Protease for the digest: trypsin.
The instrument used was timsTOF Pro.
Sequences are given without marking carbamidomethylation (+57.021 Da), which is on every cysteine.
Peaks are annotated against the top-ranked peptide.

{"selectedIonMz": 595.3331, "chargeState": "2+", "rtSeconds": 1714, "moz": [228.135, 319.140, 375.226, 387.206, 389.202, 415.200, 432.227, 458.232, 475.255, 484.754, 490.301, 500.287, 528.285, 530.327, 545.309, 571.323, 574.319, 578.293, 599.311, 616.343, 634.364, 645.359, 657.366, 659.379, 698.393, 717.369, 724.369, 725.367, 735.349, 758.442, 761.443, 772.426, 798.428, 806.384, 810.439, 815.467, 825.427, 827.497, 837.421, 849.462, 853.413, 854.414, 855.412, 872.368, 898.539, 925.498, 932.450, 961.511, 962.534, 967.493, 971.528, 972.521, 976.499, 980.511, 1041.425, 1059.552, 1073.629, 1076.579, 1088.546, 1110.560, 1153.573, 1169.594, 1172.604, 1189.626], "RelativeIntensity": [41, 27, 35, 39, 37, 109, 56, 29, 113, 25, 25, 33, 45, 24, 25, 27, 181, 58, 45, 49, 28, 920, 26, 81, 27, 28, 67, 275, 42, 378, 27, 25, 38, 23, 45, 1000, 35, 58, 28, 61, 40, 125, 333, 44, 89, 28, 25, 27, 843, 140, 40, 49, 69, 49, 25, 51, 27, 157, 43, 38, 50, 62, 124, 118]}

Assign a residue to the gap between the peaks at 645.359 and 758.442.
The peaks are 113.083 apart, matching leucine or isoleucine (L/I) with residue mass 113.084.

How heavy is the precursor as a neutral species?
By the relation M = (m/z − 1.00728) × 2, M is 1188.652 Da.

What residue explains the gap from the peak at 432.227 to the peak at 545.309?
Delta = 113.082; match: leucine or isoleucine (L/I) (residue mass 113.084).

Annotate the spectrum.
b2: 228.14
internal NFG: 319.14
b4-NH3: 415.20
b4: 432.23
y4-NH3: 458.23
y4: 475.26
b5-NH3: 528.29
b5: 545.31
y5: 574.32
b6: 616.34
y6: 645.36
b7-NH3: 698.39
y7: 758.44
y8-NH3: 798.43
y8: 815.47
y9: 962.53
b9: 972.52
y10-NH3: 1059.55
y10: 1076.58

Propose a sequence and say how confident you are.
LNFGLAVEQAK
Conf.: near certain

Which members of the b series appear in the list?
b2, b4, b5, b6 and b9.